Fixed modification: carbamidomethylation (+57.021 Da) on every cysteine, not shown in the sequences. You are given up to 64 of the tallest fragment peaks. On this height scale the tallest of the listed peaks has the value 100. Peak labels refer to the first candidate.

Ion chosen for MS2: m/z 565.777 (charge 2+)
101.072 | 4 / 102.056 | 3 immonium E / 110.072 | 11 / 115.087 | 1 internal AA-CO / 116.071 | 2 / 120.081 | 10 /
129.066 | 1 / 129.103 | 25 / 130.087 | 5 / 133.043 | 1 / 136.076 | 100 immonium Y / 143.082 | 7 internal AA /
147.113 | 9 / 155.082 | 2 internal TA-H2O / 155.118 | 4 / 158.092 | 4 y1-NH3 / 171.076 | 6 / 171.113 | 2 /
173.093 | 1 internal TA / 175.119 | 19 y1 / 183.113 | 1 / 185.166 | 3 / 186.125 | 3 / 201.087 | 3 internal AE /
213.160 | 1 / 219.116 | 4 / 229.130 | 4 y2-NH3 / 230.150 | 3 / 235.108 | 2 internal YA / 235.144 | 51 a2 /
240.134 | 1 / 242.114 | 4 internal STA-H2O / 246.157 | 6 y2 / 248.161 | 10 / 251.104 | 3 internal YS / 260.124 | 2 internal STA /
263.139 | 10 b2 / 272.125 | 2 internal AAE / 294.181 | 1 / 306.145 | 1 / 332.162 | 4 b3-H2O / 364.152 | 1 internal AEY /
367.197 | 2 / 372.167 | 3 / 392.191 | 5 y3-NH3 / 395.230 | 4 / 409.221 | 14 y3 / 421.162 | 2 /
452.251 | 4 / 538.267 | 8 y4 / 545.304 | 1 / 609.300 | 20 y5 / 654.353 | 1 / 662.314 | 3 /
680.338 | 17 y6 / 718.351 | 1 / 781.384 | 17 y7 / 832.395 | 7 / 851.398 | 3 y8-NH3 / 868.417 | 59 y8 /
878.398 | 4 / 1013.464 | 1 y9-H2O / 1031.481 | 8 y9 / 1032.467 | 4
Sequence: VYSTAAEYAR
P(correct): 99%
Modifications: none | Chemical formula: C50H75N13O17 | Calculated monoisotopic mass: 1129.5404 Da | Cleavages seen: 9 of 9 | Protein: Phosphoribosylaminoimidazole-succinocarboxamide synthase (ad-3A, Q1K910) | Position in protein: 194-203 | Organism: Neurospora crassa

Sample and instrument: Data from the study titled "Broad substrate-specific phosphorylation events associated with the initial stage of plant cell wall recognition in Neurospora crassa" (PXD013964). The sample was sourced from Neurospora crassa. Sample details: strain: FGSC 2489; genotype: wild type; medium: Vogel's salts, pre-grown on 2% sucrose; treatment: D-galacturonic acid + L-rhamnose; dose: 1 mM each; time: 2 minute. Digestion: trypsin. Instrument of acquisition: Q Exactive.